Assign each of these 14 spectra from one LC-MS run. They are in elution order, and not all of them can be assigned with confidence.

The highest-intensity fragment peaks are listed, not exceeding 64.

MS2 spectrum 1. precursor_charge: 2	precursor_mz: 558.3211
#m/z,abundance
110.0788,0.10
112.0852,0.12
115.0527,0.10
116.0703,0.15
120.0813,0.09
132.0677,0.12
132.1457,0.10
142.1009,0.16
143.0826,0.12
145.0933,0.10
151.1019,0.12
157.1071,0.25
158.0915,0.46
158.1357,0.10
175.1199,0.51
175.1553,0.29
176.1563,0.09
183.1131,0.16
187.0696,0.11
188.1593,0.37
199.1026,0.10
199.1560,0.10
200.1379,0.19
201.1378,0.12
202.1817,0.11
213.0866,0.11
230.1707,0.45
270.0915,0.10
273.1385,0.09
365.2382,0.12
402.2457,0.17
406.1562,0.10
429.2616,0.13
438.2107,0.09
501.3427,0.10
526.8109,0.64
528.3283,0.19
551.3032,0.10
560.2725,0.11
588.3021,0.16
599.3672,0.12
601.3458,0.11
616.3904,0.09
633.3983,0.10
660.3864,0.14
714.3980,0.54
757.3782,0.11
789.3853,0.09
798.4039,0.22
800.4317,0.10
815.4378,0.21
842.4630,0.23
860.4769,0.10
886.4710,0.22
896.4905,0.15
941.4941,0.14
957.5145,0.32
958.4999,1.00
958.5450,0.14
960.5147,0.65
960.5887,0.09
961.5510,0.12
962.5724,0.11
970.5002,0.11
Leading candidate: [+229.1629]-AQVADQVR
Conf.: 0.80
Peak labels:
mz,ion
112.0852,imm R-NH3
157.1071,y1-H2O
158.0915,y1-NH3
175.1199,y1
230.1707,tag ion
402.2457,y3
429.2616,b2
528.3283,b3
588.3021,y5
599.3672,b4
714.3980,b5
798.4039,y7-NH3
815.4378,y7
842.4630,b6

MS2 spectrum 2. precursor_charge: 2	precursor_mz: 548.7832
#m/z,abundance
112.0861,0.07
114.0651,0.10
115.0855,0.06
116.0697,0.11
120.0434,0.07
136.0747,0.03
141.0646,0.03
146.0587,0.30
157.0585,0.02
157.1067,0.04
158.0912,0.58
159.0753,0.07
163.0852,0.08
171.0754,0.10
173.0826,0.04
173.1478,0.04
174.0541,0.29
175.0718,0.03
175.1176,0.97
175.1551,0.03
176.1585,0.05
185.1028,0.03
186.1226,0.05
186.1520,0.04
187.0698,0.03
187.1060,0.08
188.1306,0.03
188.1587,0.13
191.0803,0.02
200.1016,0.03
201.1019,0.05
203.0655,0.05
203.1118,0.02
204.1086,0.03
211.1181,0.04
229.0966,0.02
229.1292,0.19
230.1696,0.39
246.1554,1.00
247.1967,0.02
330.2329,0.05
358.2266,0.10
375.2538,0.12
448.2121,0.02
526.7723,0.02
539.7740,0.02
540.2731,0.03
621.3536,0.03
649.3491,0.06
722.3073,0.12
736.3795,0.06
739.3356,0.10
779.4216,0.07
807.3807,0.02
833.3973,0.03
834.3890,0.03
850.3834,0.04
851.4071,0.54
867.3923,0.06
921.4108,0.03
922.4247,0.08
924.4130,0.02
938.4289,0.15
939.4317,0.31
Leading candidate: unknown

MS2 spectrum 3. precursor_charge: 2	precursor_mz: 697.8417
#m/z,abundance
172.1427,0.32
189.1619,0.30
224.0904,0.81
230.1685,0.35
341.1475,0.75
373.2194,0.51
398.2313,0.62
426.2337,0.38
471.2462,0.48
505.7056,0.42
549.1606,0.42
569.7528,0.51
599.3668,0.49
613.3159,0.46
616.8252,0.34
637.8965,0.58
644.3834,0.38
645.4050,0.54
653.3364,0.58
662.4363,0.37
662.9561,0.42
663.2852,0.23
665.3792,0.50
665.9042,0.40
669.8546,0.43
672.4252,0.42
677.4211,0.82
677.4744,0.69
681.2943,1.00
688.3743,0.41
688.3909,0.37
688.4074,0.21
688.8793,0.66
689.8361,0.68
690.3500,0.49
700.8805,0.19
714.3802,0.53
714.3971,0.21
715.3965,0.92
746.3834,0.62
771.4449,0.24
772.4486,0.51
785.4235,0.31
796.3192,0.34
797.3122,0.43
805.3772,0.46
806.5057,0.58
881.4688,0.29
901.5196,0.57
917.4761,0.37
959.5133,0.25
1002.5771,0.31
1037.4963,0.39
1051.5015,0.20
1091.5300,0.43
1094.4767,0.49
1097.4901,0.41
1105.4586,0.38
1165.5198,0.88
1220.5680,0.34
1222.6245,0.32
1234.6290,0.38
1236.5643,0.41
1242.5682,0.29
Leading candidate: unknown

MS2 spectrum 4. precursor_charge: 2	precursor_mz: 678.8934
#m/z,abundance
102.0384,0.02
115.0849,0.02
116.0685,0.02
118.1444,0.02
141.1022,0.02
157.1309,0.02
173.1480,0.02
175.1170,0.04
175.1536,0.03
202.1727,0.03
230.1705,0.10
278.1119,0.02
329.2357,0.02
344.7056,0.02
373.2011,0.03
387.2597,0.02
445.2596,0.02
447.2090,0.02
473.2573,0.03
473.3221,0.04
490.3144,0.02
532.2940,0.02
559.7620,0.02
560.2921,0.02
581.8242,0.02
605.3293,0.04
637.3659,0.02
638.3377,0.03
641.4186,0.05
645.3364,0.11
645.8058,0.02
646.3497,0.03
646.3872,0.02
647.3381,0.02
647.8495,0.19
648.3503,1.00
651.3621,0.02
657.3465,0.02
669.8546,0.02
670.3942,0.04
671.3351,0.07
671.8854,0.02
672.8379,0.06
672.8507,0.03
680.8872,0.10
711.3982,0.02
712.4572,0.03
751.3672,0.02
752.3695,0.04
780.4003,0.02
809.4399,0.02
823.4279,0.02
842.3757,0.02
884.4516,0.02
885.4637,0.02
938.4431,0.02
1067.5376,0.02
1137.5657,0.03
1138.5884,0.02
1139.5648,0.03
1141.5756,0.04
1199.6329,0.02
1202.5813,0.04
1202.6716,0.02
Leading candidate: no reliable match

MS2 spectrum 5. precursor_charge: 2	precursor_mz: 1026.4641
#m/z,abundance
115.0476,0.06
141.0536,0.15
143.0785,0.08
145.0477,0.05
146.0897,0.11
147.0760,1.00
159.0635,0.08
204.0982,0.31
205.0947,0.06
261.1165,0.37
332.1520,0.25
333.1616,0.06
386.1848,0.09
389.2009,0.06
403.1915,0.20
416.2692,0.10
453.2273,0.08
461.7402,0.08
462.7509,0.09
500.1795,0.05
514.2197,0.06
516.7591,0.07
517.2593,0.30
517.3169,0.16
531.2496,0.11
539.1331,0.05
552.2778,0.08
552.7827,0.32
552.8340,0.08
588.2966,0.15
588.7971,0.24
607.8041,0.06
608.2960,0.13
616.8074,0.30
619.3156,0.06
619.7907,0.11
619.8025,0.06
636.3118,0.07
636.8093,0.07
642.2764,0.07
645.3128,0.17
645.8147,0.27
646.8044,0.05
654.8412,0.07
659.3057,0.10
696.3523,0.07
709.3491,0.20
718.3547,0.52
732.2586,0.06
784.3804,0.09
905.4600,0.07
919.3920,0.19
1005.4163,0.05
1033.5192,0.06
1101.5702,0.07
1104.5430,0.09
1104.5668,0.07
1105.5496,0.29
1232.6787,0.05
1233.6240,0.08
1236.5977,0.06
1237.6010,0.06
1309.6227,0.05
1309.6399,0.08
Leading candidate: no peptide assigned

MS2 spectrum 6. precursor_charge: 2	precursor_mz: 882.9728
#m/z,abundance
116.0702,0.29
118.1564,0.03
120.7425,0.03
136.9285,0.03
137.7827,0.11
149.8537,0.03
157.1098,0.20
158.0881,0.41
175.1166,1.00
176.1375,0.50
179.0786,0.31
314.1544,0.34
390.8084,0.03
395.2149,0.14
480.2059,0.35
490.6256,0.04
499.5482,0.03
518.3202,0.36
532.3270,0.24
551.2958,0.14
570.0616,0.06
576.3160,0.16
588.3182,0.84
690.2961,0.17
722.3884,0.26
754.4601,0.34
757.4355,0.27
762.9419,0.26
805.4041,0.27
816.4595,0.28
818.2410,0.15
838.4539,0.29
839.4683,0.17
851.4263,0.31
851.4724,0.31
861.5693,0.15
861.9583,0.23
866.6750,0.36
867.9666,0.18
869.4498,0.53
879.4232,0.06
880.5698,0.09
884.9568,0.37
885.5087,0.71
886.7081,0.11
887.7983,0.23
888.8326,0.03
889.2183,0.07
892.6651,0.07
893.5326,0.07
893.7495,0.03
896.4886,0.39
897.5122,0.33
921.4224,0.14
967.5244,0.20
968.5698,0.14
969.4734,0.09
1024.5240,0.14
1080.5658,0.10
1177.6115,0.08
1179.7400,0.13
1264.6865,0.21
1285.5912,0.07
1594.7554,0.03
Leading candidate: [+229.1629]-GAETPPSPGPAAASGIR
Conf.: 0.45
Peak labels:
mz,ion
158.0881,y1-NH3
175.1166,y1
588.3182,b4
851.4263,b7-H2O
869.4498,b7
896.4886,y10
1080.5658,y12
1177.6115,y13

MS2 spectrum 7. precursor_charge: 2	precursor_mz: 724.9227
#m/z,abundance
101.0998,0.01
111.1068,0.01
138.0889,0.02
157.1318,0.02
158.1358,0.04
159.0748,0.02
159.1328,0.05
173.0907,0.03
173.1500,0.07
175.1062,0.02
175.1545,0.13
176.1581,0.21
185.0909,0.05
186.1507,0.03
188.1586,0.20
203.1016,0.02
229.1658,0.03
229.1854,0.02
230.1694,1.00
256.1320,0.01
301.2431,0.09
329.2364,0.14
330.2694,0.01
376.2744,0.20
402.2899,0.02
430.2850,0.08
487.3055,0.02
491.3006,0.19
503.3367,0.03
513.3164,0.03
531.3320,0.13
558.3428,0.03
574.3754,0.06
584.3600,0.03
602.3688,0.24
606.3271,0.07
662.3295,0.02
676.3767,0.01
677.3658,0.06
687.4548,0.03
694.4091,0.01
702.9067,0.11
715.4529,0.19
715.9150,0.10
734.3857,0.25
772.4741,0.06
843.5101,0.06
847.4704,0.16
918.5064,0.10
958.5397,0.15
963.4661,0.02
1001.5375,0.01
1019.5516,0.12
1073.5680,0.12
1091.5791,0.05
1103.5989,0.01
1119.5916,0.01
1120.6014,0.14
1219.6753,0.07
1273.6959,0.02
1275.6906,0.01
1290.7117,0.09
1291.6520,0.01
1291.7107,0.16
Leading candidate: [+229.1629]-TISALQDDK[+229.1629]
Conf.: 0.55
Next best: [+229.1629]-TIASLQDDK[+229.1629], probability 0.10
The peaks leave doubt about the order of one residue pair.
Peak labels, taking the likeliest candidate:
mz,ion
230.1694,tag ion
376.2744,y1
491.3006,y2
503.3367,a3
513.3164,b3-H2O
531.3320,b3
574.3754,a4
584.3600,b4-H2O
602.3688,b4
606.3271,y3
687.4548,a5
715.4529,b5
715.9150,parent-H2O++
734.3857,y4
843.5101,b6
847.4704,y5
918.5064,y6
958.5397,b7
1073.5680,b8

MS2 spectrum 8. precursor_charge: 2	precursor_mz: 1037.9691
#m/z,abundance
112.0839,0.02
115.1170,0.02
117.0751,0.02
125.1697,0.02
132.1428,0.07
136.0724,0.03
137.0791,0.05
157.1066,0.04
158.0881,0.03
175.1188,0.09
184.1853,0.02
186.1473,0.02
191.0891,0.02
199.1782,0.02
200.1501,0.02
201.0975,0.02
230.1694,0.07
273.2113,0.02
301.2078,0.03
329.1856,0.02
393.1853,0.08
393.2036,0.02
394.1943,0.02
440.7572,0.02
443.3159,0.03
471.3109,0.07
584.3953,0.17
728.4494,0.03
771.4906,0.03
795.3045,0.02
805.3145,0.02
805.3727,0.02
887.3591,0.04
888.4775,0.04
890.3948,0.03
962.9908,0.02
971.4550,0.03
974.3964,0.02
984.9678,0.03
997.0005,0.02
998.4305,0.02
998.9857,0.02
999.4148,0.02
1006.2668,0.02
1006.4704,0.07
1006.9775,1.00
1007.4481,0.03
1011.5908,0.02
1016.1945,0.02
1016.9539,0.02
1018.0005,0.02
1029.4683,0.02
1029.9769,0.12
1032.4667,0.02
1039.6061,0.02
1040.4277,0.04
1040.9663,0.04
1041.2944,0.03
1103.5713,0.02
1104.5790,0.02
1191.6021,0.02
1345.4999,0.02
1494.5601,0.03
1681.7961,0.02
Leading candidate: unassigned

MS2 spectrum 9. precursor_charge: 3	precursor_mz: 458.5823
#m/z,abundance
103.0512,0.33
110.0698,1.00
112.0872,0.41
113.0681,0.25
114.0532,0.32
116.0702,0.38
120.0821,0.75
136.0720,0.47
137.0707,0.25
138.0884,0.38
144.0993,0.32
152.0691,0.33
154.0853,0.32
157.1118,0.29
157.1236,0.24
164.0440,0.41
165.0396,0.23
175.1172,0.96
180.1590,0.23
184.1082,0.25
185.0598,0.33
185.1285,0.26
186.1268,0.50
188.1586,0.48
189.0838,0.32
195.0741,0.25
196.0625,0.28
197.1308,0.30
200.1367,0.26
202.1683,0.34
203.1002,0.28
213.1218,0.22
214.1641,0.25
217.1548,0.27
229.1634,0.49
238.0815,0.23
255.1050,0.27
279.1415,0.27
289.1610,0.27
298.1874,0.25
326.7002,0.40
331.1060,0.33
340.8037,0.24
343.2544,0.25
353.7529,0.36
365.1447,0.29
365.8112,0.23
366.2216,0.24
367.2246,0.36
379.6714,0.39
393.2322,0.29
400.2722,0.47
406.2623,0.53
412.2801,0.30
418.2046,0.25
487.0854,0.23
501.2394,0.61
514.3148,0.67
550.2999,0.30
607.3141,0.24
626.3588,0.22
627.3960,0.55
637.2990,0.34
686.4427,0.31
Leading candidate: [+229.1629]-HALTDGFEVR
Conf.: 0.55
Peak labels:
mz,ion
110.0698,imm H
112.0872,imm R-NH3
120.0821,imm F
175.1172,y1
326.7002,b4++
367.2246,b1
550.2999,y4
607.3141,y5

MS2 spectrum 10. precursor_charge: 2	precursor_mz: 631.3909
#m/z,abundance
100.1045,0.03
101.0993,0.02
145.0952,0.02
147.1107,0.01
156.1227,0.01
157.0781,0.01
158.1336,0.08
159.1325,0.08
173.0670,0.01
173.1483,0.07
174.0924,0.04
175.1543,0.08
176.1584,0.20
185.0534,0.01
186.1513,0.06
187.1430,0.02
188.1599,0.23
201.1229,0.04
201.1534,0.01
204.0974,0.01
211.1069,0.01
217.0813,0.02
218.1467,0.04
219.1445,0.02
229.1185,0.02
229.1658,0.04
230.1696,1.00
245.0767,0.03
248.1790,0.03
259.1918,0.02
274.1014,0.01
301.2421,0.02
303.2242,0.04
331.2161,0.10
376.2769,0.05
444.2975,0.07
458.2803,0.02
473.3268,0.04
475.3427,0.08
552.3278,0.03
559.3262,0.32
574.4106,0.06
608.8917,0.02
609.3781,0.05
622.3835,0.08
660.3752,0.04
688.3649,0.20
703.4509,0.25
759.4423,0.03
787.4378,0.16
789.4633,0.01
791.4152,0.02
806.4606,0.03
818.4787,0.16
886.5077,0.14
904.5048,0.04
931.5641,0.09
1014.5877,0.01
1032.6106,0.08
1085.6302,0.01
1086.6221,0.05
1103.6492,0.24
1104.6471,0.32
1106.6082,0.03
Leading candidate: [+229.1629]-TLDEVVK[+229.1629]
Conf.: 0.90
Peak labels:
mz,ion
230.1696,tag ion
303.2242,a1
331.2161,b1
376.2769,y1
444.2975,b2
475.3427,y2
559.3262,b3
574.4106,y3
622.3835,parent-H2O++
660.3752,a4
688.3649,b4
703.4509,y4
759.4423,a5
787.4378,b5
818.4787,y5
886.5077,b6
931.5641,y6

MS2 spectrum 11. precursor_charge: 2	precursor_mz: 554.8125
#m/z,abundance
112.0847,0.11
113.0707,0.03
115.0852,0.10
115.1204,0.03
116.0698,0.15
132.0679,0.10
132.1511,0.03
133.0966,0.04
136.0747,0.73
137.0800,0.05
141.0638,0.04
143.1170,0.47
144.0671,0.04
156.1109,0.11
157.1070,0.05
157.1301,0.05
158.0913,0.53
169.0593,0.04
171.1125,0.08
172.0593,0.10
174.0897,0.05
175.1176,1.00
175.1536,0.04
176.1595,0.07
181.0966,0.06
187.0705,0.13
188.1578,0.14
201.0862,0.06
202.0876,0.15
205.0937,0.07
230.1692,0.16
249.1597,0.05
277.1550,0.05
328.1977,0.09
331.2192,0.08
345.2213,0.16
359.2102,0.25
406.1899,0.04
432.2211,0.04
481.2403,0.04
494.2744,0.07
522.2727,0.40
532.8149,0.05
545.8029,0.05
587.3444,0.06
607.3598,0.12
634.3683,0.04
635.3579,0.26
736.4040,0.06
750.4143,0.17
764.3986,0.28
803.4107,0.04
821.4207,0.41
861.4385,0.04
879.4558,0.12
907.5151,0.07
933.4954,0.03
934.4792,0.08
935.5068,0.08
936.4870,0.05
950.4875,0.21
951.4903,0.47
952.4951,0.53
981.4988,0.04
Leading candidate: [+229.1629]-EYLEGLR
Conf.: 0.70
Peak labels:
mz,ion
112.0847,imm R-NH3
136.0747,imm Y
137.0800,imm Y isotope
143.1170,int(GL-CO)
157.1070,y1-H2O
158.0913,y1-NH3
169.0593,int(EG-H2O)
171.1125,int(GL)
175.1176,y1
187.0705,int(EG)
230.1692,tag ion
249.1597,int(YL-CO)
277.1550,int(YL)
328.1977,y3-NH3
331.2192,a1
345.2213,y3
359.2102,b1
494.2744,a2
522.2727,b2
545.8029,parent-H2O++
587.3444,y5
607.3598,a3
635.3579,b3
736.4040,a4
750.4143,y6
764.3986,b4
803.4107,b5-H2O
821.4207,b5

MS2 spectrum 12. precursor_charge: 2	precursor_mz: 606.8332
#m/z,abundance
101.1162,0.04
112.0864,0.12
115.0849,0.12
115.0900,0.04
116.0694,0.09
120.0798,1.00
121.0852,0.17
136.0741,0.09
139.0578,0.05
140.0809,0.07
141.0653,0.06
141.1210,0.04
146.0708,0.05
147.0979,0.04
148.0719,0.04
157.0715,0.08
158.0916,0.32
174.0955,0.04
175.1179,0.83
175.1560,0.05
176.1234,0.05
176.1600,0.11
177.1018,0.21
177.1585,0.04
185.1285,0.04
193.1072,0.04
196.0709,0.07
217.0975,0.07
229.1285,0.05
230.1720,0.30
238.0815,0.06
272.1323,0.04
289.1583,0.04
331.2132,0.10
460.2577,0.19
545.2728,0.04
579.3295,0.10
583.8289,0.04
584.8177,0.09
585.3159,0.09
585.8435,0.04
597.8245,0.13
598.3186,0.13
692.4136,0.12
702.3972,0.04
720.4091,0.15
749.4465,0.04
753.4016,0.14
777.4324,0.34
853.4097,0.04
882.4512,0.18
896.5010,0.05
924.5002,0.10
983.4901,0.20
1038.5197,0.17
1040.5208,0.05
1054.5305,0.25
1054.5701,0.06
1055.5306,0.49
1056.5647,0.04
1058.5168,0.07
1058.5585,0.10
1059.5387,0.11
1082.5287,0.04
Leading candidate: [+229.1629]-TEFIGFNR
Conf.: 0.75
Peak labels:
mz,ion
112.0864,imm R-NH3
120.0798,imm F
158.0916,y1-NH3
175.1179,y1
176.1234,y1 isotope
272.1323,y2-NH3
289.1583,y2
331.2132,b1
460.2577,b2
579.3295,a3
597.8245,parent-H2O++
598.3186,parent-NH3++
692.4136,a4
702.3972,b4-H2O
720.4091,b4
753.4016,y6
777.4324,b5
882.4512,y7
896.5010,a6
924.5002,b6

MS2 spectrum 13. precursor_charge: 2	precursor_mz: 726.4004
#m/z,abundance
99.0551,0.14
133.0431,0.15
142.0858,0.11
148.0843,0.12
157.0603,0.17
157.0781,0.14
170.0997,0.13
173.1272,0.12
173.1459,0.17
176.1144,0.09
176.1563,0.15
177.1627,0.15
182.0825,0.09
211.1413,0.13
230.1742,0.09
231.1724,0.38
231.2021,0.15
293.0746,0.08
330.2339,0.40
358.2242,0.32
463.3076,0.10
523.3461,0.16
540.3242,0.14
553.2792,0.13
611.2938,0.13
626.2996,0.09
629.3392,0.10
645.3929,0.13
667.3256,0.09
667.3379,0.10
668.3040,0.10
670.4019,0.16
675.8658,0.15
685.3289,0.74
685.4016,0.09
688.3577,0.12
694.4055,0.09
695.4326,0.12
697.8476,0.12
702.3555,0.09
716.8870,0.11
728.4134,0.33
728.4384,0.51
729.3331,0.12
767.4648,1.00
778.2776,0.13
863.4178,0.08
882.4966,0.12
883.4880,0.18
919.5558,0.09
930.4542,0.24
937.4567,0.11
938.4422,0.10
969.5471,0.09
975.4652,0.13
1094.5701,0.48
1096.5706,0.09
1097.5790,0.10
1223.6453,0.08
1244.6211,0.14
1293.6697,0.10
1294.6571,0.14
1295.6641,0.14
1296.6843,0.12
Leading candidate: [+229.1629]-QPDDPFFK[+229.1629]
Conf.: 0.80
Peak labels:
mz,ion
330.2339,a1
358.2242,b1
523.3461,y2
553.2792,b3-NH3
667.3256,b4-H2O
668.3040,b4-NH3
670.4019,y3
685.3289,b4
767.4648,y4
882.4966,y5
1094.5701,y7

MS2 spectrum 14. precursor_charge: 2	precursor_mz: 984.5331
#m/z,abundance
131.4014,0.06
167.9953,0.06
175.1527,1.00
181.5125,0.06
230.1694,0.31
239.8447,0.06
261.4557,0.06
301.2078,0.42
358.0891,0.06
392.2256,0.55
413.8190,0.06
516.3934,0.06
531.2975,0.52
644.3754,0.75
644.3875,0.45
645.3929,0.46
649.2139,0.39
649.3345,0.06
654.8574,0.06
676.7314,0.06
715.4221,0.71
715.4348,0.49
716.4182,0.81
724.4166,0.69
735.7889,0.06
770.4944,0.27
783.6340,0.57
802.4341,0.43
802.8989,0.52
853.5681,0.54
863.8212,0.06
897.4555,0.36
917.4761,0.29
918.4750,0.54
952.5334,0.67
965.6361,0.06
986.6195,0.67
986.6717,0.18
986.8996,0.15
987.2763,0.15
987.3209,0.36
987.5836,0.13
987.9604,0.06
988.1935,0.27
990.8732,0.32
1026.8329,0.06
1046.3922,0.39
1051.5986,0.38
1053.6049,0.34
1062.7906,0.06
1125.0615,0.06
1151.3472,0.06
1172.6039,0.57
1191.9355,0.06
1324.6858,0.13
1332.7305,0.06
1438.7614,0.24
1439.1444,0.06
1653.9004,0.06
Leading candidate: [+229.1629]-VSDLASDVEVYQGK[+229.1629]
Conf.: 0.90
Peak labels:
mz,ion
230.1694,tag ion
531.2975,b3
644.3875,b4
715.4221,b5
724.4166,y4
917.4761,b7
952.5334,y6
1051.5986,y7
1324.6858,y10

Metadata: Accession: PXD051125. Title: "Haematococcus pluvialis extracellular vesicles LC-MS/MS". Conditions of this sample: organism: Haematococcus pluvialis; material: extracellular vesicles from culture medium; treatment: high light (350 µmol/m2/s) and sodium acetate (45 mM) stress; extract: exosome protein extraction kit, tryptic peptides; method: TMT labelling, HPLC fractionation, LC-MS/MS. Proteins were cut into peptides with trypsin.